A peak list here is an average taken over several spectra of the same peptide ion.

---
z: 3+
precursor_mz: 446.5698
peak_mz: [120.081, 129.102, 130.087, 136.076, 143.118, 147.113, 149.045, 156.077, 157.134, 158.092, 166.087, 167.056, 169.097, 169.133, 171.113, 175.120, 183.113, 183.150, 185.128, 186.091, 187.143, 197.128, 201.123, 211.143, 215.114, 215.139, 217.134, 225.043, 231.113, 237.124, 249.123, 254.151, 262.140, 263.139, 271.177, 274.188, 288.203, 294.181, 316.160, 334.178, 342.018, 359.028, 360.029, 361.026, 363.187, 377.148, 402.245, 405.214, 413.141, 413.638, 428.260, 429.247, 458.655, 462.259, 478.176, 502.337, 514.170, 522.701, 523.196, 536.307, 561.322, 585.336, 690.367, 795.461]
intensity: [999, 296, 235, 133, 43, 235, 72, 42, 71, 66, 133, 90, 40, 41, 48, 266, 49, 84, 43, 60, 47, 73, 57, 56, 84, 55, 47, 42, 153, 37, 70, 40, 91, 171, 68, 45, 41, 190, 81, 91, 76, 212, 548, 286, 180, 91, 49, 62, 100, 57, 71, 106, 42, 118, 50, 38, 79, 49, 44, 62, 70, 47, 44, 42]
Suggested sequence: TTIGAGFEVVTDK, confident, 98%
Formula: C59H96N14O21
Theoretical neutral mass: 1336.6874 Da
What each peak is:
- immonium F, 120.081
- y1-H2O+, 129.102
- y1-NH3+, 130.087
- y1+, 147.113
- int. GAG, 186.091
- y2+, 262.140
- y3+, 363.187
- y4+, 462.259
- y5+, 561.322
- y6+, 690.367

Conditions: Taxon: Escherichia coli. Fragmentation technique: HCD.